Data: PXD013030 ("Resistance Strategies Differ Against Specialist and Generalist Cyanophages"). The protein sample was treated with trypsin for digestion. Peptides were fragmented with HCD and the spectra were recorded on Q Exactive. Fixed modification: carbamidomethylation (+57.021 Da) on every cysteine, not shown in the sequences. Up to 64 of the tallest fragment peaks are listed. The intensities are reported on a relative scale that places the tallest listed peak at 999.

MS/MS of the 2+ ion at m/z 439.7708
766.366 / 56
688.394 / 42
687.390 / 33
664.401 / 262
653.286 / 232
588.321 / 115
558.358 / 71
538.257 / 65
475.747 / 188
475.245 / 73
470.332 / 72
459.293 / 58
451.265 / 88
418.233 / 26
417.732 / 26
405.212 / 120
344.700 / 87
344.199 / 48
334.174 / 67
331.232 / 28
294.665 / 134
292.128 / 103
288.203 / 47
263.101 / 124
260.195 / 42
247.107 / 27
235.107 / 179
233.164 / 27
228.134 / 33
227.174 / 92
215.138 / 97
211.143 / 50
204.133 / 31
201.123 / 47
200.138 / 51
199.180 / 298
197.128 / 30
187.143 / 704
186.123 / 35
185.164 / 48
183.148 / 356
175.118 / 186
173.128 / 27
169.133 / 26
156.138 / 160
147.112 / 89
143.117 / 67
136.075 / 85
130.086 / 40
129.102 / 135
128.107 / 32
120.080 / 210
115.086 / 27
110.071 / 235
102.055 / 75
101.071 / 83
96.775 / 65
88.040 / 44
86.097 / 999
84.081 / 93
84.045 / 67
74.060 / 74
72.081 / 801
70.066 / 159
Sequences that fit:
1) TIGIYAIK (prob. 45%)
Observed mass: 877.527 Da
Fragment ions:
74.060  a1
84.081  imm. K-NH3
86.097  imm. L/I
129.102  y1-H2O
130.086  y1-NH3
136.075  imm. Y
147.112  y1
187.143  a2
197.128  b2-H2O
215.138  b2
260.195  y2
331.232  y3
334.174  internal GIY
405.212  internal GIYA
664.401  y6